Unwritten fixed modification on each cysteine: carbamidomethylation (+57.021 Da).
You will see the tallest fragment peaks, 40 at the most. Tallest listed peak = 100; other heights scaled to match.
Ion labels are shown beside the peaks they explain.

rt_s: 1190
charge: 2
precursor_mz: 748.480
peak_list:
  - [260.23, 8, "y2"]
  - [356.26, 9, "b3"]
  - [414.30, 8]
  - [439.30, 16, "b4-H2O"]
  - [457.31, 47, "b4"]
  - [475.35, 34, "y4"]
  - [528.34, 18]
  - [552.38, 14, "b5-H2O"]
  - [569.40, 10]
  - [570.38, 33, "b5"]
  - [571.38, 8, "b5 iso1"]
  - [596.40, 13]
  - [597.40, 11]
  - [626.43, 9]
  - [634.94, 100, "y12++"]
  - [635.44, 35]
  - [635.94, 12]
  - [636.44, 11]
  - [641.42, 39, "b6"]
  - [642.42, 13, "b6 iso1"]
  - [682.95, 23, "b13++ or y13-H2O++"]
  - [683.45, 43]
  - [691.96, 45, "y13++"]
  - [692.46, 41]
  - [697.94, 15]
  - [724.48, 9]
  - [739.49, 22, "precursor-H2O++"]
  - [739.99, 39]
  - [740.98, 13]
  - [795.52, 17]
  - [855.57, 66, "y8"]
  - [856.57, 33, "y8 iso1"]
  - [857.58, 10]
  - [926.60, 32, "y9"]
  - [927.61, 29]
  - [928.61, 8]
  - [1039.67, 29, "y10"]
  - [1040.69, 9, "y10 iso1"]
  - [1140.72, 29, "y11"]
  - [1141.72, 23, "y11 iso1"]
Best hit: INKTIAPALVSKKL [0.99]
PTMs: none; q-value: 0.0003; Protein: Alpha-enolase (ENO1, P06733); Measured neutral mass: 1494.945 Da; Termini: one end was not made by the enzyme

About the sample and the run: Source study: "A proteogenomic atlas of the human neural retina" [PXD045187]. This sample is of Homo sapiens origin. Recorded for this sample: material: neural retina; clinical group: healthy (no visual impairment). Digestion protease: chymotrypsin. Spectra were acquired on timsTOF Pro 2. Fragment m/z values are accurate only to about 0.5.